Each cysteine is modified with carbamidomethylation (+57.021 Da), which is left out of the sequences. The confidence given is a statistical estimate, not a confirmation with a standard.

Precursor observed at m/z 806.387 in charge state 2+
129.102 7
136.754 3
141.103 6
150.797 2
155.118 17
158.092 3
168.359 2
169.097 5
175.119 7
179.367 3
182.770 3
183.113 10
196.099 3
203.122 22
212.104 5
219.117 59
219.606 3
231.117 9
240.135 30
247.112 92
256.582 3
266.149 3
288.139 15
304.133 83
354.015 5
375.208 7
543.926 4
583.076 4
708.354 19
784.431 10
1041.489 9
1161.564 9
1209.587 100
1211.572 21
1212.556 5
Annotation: 175.119 -> y1; 708.354 -> y6; 1041.489 -> y9; 1209.587 -> y11; 247.112 -> b2; 304.133 -> b3; 158.092 -> y1-NH3; 183.113 -> b2-CH4SO; 240.135 -> b3-CH4SO; 219.117 -> a2; 141.103 -> int. PA-CO; 169.097 -> int. PA
Candidate sequences:
1. M(ox)VGVPAAFDMMLTGR - 90%
Molecular formula: C69H114N18O20S3
Matched intensity: 72%
Bond coverage: 6 of 14
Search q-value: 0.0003
Protein match: Trifunctional enzyme subunit alpha, mitochondrial (Hadha, Q8BMS1)
Protein's organism: Mus musculus
Neutral mass: 1610.759 Da
Order not fixed by the main ion series: M1-V2, P5-A6, A7-D9, M10-G14

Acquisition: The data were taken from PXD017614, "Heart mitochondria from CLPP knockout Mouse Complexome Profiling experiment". The sample was taken from Mus musculus. Recorded for this sample: material: heart mitochondria; extract: digitonin, BN-PAGE gel slices. The enzyme used for digestion was trypsin. Run on Q Exactive. Charge deconvolution was applied to those fragments whose charge was readable.